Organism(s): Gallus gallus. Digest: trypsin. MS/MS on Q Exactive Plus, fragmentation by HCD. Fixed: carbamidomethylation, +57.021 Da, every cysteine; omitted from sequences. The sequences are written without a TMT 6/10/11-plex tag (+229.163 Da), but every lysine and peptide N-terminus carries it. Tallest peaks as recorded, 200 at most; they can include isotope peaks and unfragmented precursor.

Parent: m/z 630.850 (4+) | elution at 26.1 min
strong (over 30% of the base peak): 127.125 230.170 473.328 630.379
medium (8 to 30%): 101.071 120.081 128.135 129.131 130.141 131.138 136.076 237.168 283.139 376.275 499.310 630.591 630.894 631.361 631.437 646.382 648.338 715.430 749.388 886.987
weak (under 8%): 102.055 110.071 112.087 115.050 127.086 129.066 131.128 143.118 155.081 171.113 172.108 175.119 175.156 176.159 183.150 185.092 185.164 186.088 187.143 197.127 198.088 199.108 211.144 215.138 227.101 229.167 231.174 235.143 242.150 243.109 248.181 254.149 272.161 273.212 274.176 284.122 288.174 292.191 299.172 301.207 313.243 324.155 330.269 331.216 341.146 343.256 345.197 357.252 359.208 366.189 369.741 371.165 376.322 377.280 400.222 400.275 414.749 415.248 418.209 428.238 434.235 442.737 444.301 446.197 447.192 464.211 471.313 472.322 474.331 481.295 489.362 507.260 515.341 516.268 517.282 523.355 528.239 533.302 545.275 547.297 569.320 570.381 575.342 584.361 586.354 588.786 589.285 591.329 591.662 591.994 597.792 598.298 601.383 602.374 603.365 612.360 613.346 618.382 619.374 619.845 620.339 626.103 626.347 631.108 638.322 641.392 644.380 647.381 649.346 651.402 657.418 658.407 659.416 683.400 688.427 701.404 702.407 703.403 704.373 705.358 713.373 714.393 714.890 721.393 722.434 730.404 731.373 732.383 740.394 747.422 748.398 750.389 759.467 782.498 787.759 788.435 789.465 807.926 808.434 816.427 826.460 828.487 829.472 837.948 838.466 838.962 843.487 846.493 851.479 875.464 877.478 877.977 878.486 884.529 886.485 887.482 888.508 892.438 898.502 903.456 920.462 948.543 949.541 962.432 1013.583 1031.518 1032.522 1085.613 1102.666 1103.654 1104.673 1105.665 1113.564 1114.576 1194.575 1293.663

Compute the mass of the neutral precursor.
Computed: 2519.371 Da. Method: (m/z − 1.00728) × 4.

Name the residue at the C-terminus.
Lysine, K.

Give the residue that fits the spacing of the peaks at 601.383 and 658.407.
Difference 57.024, in line with glycine (G) (residue mass 57.021).

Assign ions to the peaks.
376.275: y1 +K; 473.328: y2 +P; 237.168: y2++; 601.383: y3 +Q; 658.407: y4 +G; 715.430: y5 +G; 843.487: y6 +Q; 1013.583: y8 +GL; 359.208: b1 +E; 547.297: b3 +ST; 648.338: b4 +T; 749.388: b5 +T; 903.456: b7 +PG; 1031.518: b8 +Q; 1194.575: b9 +Y; 1293.663: b10 +V; 584.361: y3-NH3; 826.460: y6-NH3; 877.977: y15-NH3++; 428.238: b2-H2O; 731.373: b5-H2O; 331.216: a1; 620.339: a4; 721.393: a5; 875.464: a7; 626.347: prec-H2O++++; 243.109: QGG internal; 254.149: LTG-H2O internal; 272.161: LTG internal; 283.139: PGQ internal; 299.172: GLQ internal; 371.165: QGGQ internal; 545.275: PGQYV internal; 101.071: immonium Q; 102.055: immonium E; 136.076: immonium Y; 230.170: cleaved tag; 127.125: reporter ion; 128.135: reporter ion; 129.131: reporter ion; 130.141: reporter ion; 131.138: reporter ion; 231.174: cleaved tag isotope; 377.280: y1 isotope; 474.331: y2 isotope; 649.346: b4 isotope; 659.416: y4 isotope; 732.383: b5-H2O isotope; 750.389: b5 isotope; 878.486: y15-NH3++ isotope; 1032.522: b8 isotope

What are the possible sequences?
ESTTTPGQYVLTGLQGGQPK
Probability: 0.99

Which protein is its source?
SHC-transforming protein 1 (SHC1, A0A1D5NYP8), residues 555 to 574.

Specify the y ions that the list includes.
y1, y2, y3, y4, y5, y6 and y8.